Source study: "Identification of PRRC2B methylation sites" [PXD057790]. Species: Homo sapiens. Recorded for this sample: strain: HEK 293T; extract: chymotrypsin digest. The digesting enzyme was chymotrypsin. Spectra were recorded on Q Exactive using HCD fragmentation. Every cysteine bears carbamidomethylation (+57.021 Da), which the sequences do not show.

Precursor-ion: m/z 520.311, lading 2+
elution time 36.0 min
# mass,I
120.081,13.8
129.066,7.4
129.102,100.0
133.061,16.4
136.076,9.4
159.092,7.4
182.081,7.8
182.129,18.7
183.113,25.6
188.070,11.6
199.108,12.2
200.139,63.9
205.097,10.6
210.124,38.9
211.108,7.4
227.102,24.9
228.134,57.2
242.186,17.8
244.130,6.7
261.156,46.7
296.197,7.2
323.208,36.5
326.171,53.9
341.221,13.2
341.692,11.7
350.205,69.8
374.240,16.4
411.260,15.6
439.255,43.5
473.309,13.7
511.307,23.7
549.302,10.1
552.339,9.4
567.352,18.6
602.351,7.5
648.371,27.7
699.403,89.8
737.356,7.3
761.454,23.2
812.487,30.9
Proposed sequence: QVIPEVIKN
Probability: 0.99
Molecular formula: C47H82N12O14; Theoretical neutral mass: 1038.6073 Da; Matched intensity: 76%; Cleavages seen: 7 of 8; Protein match: Eukaryotic translation initiation factor 3 subunit L (EIF3L, Q9Y262); Taxon: Homo sapiens; Precursor neutral mass: 1038.607 Da
Peak annotations: y1 = 133.061, PE-CO internal = 199.108, a2 = 200.139, b2-H2O = 210.124, b2-NH3 = 211.108, PE internal = 227.102, b2 = 228.134, IK internal = 242.186, y2-NH3 = 244.130, y2 = 261.156, b3-H2O = 323.208, PEV internal = 326.171, b3 = 341.221, y6-NH3(2+) = 341.692, y6(2+) = 350.205, y3 = 374.240, VIPE internal = 439.255, y4 = 473.309, parent-H2O(2+) = 511.307, b5-H2O = 549.302, PEVIK internal = 567.352, y5 = 602.351, b6-H2O = 648.371, y6 = 699.403, b7-H2O = 761.454, y7 = 812.487